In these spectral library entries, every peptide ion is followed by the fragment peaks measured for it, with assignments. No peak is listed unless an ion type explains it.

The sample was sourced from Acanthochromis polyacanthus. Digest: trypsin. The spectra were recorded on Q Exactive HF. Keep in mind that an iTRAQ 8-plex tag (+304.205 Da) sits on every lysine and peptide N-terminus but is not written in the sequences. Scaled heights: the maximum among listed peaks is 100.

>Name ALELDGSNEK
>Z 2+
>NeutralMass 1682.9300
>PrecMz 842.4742
305.210 <54> cleaved tag
348.255 <4> a1
376.247 <100> b1
451.317 <94> y1
461.342 <4> a2
489.334 <40> b2
580.353 <10> y2
618.374 <50> b3
694.398 <5> y3
731.454 <12> b4
838.453 <29> y5
846.486 <39> b5
903.514 <6> b6
953.477 <11> y6
1066.570 <6> y7
1195.596 <12> y8
1215.619 <4> b9-H2O
1233.625 <11> b9
1234.629 <14> b9 isotope
1308.691 <6> y9
END
Posterior probability: 99%

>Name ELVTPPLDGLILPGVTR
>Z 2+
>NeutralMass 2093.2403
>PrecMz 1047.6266
175.119 <14> y1
305.211 <5> cleaved tag
406.256 <5> a1
434.252 <100> b1
512.279 <12> y5-NH3
519.340 <14> a2
529.314 <20> y5
547.335 <62> b2
618.407 <18> a3
646.404 <53> b3
729.448 <20> b4-H2O
747.452 <36> b4
925.581 <53> y9
1040.605 <4> y10
1250.722 <6> y12
1347.798 <64> y13
1448.852 <21> y14
1547.886 <14> y15
1660.983 <12> y16
END
Posterior probability: 99%

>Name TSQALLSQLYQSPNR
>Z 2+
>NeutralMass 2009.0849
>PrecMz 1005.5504
101.071 <5> imm. Q
112.087 <13> imm. R-NH3
136.076 <7> imm. Y
158.092 <5> y1-NH3
175.119 <100> y1
212.103 <7> int(PN)
216.098 <7> int(SQ)
272.136 <13> y2-NH3
305.209 <35> cleaved tag
369.188 <44> y3-NH3
386.214 <44> y3
406.258 <63> b1
456.219 <19> y4-NH3
473.244 <50> y4
475.281 <24> b2-H2O
493.291 <31> b2
584.284 <6> y5-NH3
601.307 <20> y5
603.336 <24> b3-H2O
621.350 <53> b3
664.387 <18> a4
674.377 <6> b4-H2O
692.387 <79> b4
764.368 <34> y6
805.470 <68> b5
877.454 <17> y7
918.556 <40> b6
996.542 <13> prec-H2O++
997.027 <24> prec-NH3++
1092.546 <84> y9
1115.644 <7> b8-H2O
1133.641 <13> b8
1205.628 <55> y10
1246.723 <18> b9
1318.712 <46> y11
1389.744 <45> y12
1409.794 <12> b10
1517.805 <20> y13
1537.839 <6> b11
1604.834 <48> y14
END
Posterior probability: 99%